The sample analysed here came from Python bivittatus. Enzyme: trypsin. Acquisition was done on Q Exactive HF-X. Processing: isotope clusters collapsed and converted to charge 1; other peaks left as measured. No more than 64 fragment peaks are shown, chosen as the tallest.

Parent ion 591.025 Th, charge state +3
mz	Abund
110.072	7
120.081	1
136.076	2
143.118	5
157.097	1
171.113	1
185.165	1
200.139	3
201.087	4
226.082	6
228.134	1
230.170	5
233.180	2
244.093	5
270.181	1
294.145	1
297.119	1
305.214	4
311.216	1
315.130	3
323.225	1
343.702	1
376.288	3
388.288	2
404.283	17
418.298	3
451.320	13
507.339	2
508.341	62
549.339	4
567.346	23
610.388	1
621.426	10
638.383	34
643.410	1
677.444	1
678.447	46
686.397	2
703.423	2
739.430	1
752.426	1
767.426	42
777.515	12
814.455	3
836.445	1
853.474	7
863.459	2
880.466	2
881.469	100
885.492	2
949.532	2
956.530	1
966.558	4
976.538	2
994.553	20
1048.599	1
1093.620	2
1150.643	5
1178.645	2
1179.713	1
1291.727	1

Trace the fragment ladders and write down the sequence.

With m/z 591.025 and charge 3+, the precursor has a neutral mass of 1770.053 Da.

Reading from the C-terminal end, the y series starts at water plus a proton (19.018):
y1 451.320: +432.302 = K(+304.21)
y2 508.341: +57.021 = G
y3 621.426: +113.085 = L/I
y4 678.447: +57.021 = G
y5 777.515: +99.068 = V
Remainder from the last y ion to MH+: 993.55 = a gap (residues unknown)

From the N-terminus, the b series, with one proton (1.007) as its origin:
b1 404.283: +403.276 = V with the terminal +304.21
b2 567.346: +163.063 = Y
b3 638.383: +71.037 = A
b4 767.426: +129.043 = E
b5 881.469: +114.043 = N
b6 994.553: +113.084 = L/I
b7 1093.620: +99.067 = V
b8 1150.643: +57.023 = G
From the last b ion to the whole peptide (MH+ - H2O): 602.41 = a gap (residues unknown)

Assigned peptide (tmtpro)-VYAENIVGIGK(tmtpro), theoretical mass 1770.054 Da. Note that the steps do not separate L from I.

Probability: 0.99
Fragment annotation: y1 = 451.320, y2 = 508.341, y3 = 621.426, y3++ = 311.216, y4 = 678.447, y5 = 777.515, b1 = 404.283, b2 = 567.346, b3 = 638.383, b4 = 767.426, b5 = 881.469, b6 = 994.553, b7 = 1093.620, b8 = 1150.643, b2-H2O = 549.339, b5-H2O = 863.459, b6-H2O = 976.538, a1 = 376.288, a3 = 610.388, a4 = 739.430, a5 = 853.474, a6 = 966.558, int. GI-CO = 143.118, int. VG = 157.097, int. GI = 171.113, int. NI-CO = 200.139, int. AE = 201.087, int. EN-H2O = 226.082, int. NI = 228.134, int. EN = 244.093, int. IVG = 270.181, int. AEN-H2O = 297.119, int. AEN = 315.130, imm. Y = 136.076, whole tag = 305.214